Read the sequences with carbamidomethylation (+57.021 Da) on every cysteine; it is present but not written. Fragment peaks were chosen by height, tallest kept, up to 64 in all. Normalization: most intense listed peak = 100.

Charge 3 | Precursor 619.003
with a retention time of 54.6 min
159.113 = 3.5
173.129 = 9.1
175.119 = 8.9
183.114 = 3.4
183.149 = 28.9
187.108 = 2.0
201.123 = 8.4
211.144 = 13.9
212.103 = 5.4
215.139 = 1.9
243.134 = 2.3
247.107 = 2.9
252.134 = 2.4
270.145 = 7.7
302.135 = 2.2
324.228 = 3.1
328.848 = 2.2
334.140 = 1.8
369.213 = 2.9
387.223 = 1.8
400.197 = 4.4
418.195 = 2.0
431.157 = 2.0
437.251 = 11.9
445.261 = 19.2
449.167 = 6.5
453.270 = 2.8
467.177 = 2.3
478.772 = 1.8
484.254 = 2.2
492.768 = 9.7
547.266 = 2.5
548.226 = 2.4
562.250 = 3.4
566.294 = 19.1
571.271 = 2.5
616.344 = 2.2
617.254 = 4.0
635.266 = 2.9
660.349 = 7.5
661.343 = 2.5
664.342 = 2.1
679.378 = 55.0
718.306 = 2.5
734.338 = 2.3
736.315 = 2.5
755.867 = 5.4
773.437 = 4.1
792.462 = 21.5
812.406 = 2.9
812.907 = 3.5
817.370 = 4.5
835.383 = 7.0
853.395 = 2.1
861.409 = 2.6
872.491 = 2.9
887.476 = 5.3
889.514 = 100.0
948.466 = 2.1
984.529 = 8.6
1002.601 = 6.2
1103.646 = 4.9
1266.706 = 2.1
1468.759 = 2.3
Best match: VTSVN[+0.9840]SYTLPILEYVR
Probability correct: 0.95
Alternative assignments: none
PTMs: deamidation on N5
Chemical formula: C85H135N19O27
Calculated mass: 1853.9775 Da
Cleavages seen: 11 of 15
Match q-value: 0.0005
Peak labels:
159.113,internal SV-CO
173.129,a2
175.119,y1
183.114,b2-H2O
183.149,internal LP-CO
187.108,internal SV
201.123,b2
211.144,internal LP
215.139,internal TL
243.134,internal LE
270.145,b3-H2O
302.135,internal SVN[+0.9840]
324.228,internal LPI
369.213,b4-H2O
387.223,b4
437.251,y3
445.261,y7^2
453.270,internal PILE
467.177,internal N[+0.9840]SYT
566.294,y4
571.271,b6-H2O
679.378,y5
734.338,b7-H2O
792.462,y6
835.383,b8-H2O
853.395,b8
872.491,y7-NH3
889.514,y7
948.466,b9-H2O
1002.601,y8
1103.646,y9
1266.706,y10
1468.759,y12

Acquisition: The sample material stems from Arabidopsis thaliana. Sample conditions: strain: Columbia-0; material: germinating seeds; genotype: wild type; extract: total protein, chloroform/methanol precipitation, tryptic digest. For digestion, trypsin was used. Spectra were acquired by HCD fragmentation; the instrument was Q Exactive HF.